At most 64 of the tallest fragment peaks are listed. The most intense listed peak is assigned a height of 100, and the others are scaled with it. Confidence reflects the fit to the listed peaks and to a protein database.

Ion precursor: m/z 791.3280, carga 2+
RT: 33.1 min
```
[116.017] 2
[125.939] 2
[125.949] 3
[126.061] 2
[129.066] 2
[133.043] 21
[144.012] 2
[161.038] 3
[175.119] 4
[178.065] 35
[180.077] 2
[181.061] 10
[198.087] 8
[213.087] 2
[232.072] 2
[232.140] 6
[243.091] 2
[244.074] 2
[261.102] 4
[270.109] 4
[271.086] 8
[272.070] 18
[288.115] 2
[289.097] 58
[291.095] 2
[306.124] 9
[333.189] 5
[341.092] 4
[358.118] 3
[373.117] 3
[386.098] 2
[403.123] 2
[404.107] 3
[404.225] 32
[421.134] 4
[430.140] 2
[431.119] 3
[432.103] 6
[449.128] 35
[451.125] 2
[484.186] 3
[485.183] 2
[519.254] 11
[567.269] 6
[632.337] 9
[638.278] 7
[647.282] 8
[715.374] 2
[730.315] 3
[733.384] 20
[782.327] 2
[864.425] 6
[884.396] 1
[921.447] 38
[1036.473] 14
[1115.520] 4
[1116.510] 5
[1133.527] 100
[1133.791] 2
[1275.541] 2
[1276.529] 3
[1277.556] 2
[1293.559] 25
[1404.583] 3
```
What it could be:
* C(cam)QC(cam)PN(deam)GMTLDATGR [99%]
Modifications: carbamidomethylation on C1, carbamidomethylation on C3 and deamidation on N5 | Elemental formula: C60H100N20O24S3 | Calculated mass: 1580.6381 Da | Intensity explained: 81% | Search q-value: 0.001 | Stretches of unproven order: C1-Q2
Annotated peaks:
```
[116.017] 2 "none"
[125.939] 2 "none"
[125.949] 3 "none"
[126.061] 2 "none"
[129.066] 2 "none"
[133.043] 21 "a1"
[144.012] 2 "none"
[161.038] 3 "none"
[175.119] 4 "y1"
[178.065] 35 "none"
[180.077] 2 "none"
[181.061] 10 "none"
[198.087] 8 "none"
[213.087] 2 "int PN(deam)"
[232.072] 2 "none"
[232.140] 6 "y2"
[243.091] 2 "none"
[244.074] 2 "none"
[261.102] 4 "a2"
[270.109] 4 "int PN(deam)G"
[271.086] 8 "b2-H2O"
[272.070] 18 "b2-NH3"
[288.115] 2 "none"
[289.097] 58 "b2"
[291.095] 2 "none"
[306.124] 9 "none"
[333.189] 5 "y3"
[341.092] 4 "none"
[358.118] 3 "none"
[373.117] 3 "int C(cam)PN(deam)"
[386.098] 2 "none"
[403.123] 2 "none"
[404.107] 3 "none"
[404.225] 32 "y4"
[421.134] 4 "a3"
[430.140] 2 "int C(cam)PN(deam)G"
[431.119] 3 "b3-H2O"
[432.103] 6 "b3-NH3"
[449.128] 35 "b3"
[451.125] 2 "none"
[484.186] 3 "none"
[485.183] 2 "none"
[519.254] 11 "y5"
[567.269] 6 "y11++"
[632.337] 9 "y6"
[638.278] 7 "y12-H2O++"
[647.282] 8 "y12++"
[715.374] 2 "y7-H2O"
[730.315] 3 "none"
[733.384] 20 "y7"
[782.327] 2 "precursor-H2O++"
[864.425] 6 "y8"
[884.396] 1 "none"
[921.447] 38 "y9"
[1036.473] 14 "y10"
[1115.520] 4 "y11-H2O"
[1116.510] 5 "y11-NH3"
[1133.527] 100 "y11"
[1133.791] 2 "none"
[1275.541] 2 "y12-H2O"
[1276.529] 3 "y12-NH3"
[1277.556] 2 "none"
[1293.559] 25 "y12"
[1404.583] 3 "y13-NH3"
```

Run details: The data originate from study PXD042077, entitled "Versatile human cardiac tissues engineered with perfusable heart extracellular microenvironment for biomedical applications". Taxon: Sus scrofa domesticus. Sample conditions: material: decellularized heart extracellular matrix hydrogel. The sample was digested using trypsin. MS/MS on Q Exactive HF, fragmentation by HCD.